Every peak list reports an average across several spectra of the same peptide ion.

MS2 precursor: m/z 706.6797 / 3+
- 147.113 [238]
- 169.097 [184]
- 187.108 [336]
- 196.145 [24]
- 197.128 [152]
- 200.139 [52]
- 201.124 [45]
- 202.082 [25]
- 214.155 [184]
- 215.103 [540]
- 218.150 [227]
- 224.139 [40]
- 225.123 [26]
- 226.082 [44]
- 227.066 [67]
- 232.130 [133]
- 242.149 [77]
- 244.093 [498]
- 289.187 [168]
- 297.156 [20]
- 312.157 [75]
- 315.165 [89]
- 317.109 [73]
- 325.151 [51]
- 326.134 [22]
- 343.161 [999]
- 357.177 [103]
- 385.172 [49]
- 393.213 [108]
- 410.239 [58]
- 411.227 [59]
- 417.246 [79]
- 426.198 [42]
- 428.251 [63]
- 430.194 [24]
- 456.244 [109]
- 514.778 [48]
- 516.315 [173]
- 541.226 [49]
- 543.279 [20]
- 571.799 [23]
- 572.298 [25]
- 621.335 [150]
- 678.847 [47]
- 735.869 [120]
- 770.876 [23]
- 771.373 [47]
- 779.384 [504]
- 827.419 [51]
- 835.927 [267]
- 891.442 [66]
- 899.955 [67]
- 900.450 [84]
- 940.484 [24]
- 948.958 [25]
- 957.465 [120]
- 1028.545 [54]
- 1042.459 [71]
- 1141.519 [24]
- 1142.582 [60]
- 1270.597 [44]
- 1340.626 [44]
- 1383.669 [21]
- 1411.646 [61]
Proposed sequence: VDQLSNDVNAMRS(cam)DVQAAK (firm)
Calculated mass: 2117.0171 Da
Share of listed intensity explained: 57%
Bond coverage: 9 of 18
Protein match: Major outer membrane lipoprotein Lpp (lpp, P69776)
Location: 41-59
Organism: Escherichia coli
Residues whose order the peaks leave open: V1-D2, N6-D14
Peak identities:
- 147.113 [238] y1
- 169.097 [184] ?
- 187.108 [336] a2
- 196.145 [24] ?
- 197.128 [152] ?
- 200.139 [52] y2-H2O
- 201.124 [45] y2-NH3
- 202.082 [25] int. SN
- 214.155 [184] int. QL-CO
- 215.103 [540] b2
- 218.150 [227] y2
- 224.139 [40] ?
- 225.123 [26] ?
- 226.082 [44] ?
- 227.066 [67] ?
- 232.130 [133] ?
- 242.149 [77] int. QL
- 244.093 [498] int. DQ
- 289.187 [168] y3
- 297.156 [20] ?
- 312.157 [75] ?
- 315.165 [89] a3
- 317.109 [73] int. SND
- 325.151 [51] b3-H2O
- 326.134 [22] b3-NH3
- 343.161 [999] b3
- 357.177 [103] int. DQL
- 385.172 [49] ?
- 393.213 [108] ?
- 410.239 [58] ?
- 411.227 [59] ?
- 417.246 [79] y4
- 426.198 [42] ?
- 428.251 [63] a4
- 430.194 [24] int. LSND
- 456.244 [109] b4
- 514.778 [48] ?
- 516.315 [173] y5
- 541.226 [49] ?
- 543.279 [20] b5
- 571.799 [23] ?
- 572.298 [25] ?
- 621.335 [150] ?
- 678.847 [47] ?
- 735.869 [120] ?
- 770.876 [23] ?
- 771.373 [47] ?
- 779.384 [504] ?
- 827.419 [51] ?
- 835.927 [267] ?
- 891.442 [66] ?
- 899.955 [67] ?
- 900.450 [84] ?
- 940.484 [24] ?
- 948.958 [25] ?
- 957.465 [120] ?
- 1028.545 [54] ?
- 1042.459 [71] ?
- 1141.519 [24] ?
- 1142.582 [60] ?
- 1270.597 [44] ?
- 1340.626 [44] ?
- 1383.669 [21] ?
- 1411.646 [61] ?

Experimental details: Derived from Escherichia coli. MS2 fragmentation method: HCD.